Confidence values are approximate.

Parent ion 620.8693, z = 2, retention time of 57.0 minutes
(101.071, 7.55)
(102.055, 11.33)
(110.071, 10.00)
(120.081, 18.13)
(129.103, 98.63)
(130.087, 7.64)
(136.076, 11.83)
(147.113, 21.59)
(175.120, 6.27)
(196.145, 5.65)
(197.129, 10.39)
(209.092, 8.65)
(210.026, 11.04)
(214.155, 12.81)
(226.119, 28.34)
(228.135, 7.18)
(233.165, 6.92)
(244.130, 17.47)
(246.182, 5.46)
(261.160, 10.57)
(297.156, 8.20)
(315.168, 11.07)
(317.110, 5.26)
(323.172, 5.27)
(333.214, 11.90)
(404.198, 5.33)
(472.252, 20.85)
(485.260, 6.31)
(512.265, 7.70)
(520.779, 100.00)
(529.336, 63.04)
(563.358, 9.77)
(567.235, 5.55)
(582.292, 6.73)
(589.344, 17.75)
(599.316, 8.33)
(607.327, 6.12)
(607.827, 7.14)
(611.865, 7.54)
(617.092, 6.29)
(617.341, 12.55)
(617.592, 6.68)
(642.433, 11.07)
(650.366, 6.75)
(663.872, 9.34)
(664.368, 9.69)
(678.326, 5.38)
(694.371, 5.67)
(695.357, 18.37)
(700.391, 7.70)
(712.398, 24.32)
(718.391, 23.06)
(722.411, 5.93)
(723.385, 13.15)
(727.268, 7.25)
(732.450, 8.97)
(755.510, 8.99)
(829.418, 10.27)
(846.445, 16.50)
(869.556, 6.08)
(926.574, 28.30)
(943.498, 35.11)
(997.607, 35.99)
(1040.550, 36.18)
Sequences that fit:
* DKAGNLIPVSVK, secure, 99%
Modified residues: none | Elemental formula: C55H97N15O17 | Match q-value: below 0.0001
Interpreted peaks:
(101.071, 7.55) = ?
(102.055, 11.33) = ?
(110.071, 10.00) = ?
(120.081, 18.13) = ?
(129.103, 98.63) = y1-H2O
(130.087, 7.64) = y1-NH3
(136.076, 11.83) = ?
(147.113, 21.59) = y1
(175.120, 6.27) = ?
(196.145, 5.65) = ?
(197.129, 10.39) = ?
(209.092, 8.65) = ?
(210.026, 11.04) = ?
(214.155, 12.81) = ?
(226.119, 28.34) = b2-H2O
(228.135, 7.18) = ?
(233.165, 6.92) = ?
(244.130, 17.47) = b2
(246.182, 5.46) = y2
(261.160, 10.57) = ?
(297.156, 8.20) = b3-H2O
(315.168, 11.07) = b3
(317.110, 5.26) = ?
(323.172, 5.27) = ?
(333.214, 11.90) = y3
(404.198, 5.33) = ?
(472.252, 20.85) = ?
(485.260, 6.31) = ?
(512.265, 7.70) = ?
(520.779, 100.00) = ?
(529.336, 63.04) = y5
(563.358, 9.77) = y11++
(567.235, 5.55) = ?
(582.292, 6.73) = b6-NH3
(589.344, 17.75) = ?
(599.316, 8.33) = b6
(607.327, 6.12) = ?
(607.827, 7.14) = ?
(611.865, 7.54) = precursor-H2O++
(617.092, 6.29) = ?
(617.341, 12.55) = ?
(617.592, 6.68) = ?
(642.433, 11.07) = ?
(650.366, 6.75) = ?
(663.872, 9.34) = ?
(664.368, 9.69) = ?
(678.326, 5.38) = ?
(694.371, 5.67) = ?
(695.357, 18.37) = ?
(700.391, 7.70) = ?
(712.398, 24.32) = b7
(718.391, 23.06) = ?
(722.411, 5.93) = ?
(723.385, 13.15) = ?
(727.268, 7.25) = ?
(732.450, 8.97) = ?
(755.510, 8.99) = y7
(829.418, 10.27) = ?
(846.445, 16.50) = ?
(869.556, 6.08) = y8
(926.574, 28.30) = y9
(943.498, 35.11) = ?
(997.607, 35.99) = y10
(1040.550, 36.18) = ?

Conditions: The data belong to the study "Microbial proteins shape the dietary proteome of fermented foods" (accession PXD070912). Experimental condition: material: tempeh; extract: SDS lysate, S-Trap tryptic peptides. Proteins were cut into peptides with trypsin. Tandem mass spectra were obtained on Orbitrap Exploris 480 by means of HCD fragmentation.